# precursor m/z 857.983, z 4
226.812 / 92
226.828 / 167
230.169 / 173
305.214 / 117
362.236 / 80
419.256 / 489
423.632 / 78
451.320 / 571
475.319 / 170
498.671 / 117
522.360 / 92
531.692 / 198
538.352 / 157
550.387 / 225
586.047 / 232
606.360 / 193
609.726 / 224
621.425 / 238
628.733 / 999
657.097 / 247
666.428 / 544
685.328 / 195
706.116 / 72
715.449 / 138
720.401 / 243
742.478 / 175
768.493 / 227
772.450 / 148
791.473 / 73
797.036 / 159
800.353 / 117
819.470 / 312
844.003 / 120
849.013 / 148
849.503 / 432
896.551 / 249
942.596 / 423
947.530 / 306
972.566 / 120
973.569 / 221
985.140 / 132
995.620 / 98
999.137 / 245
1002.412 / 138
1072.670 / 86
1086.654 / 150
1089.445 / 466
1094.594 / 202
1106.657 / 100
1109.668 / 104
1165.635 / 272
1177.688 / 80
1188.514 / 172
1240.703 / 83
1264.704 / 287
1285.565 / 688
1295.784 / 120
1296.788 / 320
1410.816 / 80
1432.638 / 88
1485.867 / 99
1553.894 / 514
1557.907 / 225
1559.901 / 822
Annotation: 685.328 [y5] | 800.353 [y6 +D] | 1002.412 [y8 +SD] | 1089.445 [y9 +S] | 1188.514 [y10 +V] | 1285.565 [y11 +P] | 1432.638 [y12 +F] | 423.632 [b3(3+) +(tmtpro)-K(tmtpro)VK(tmtpro)] | 498.671 [b5(3+) +PQ] | 797.036 [b6(2+) +V] | 531.692 [b6(3+)] | 586.047 [b7(3+) +Y] | 609.726 [b8(3+) +A] | 942.596 [b9(2+) +G] | 628.733 [b9(3+)] | 999.137 [b10(2+) +L] | 666.428 [b10(3+)] | 1072.670 [b11(2+) +F] | 715.449 [b11(3+)] | 305.214 [whole tag]
Possible peptides: {"(tmtpro)-K(tmtpro)VK(tmtpro)PQVYAGLFPVSSDDYEAFR": "firm"}
PTMs: a TMTpro tag on the N-terminus, a TMTpro tag on K1 and a TMTpro tag on K3; Formula: C141[13C]21H249N31[15N]6O43; Calculated monoisotopic mass: 3427.8962 Da; Intensity explained: 37%; Observed mass: 3427.903 Da; Residues the ladder does not order: K1-K3, P4-Q5, S15-D16, Y18-R22
Probable second peptide in the scan: (tmtpro)-GLMNVQFAVK(tmtpro) (2+, m/z 858.01): 451.320 [y1] | 475.319 [b2] | 550.387 [y2] | 606.360 [b3] | 621.425 [y3] | 720.401 [b4] | 768.493 [y4] | 819.470 [b5] | 896.551 [y5] | 947.530 [b6] | 995.620 [y6] | 1094.594 [b7] | 1165.635 [b8] | 1240.703 [y8] | 1264.704 [b9]

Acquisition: Digestion protease: trypsin. What were the spectra measured on? Orbitrap Fusion Lumos.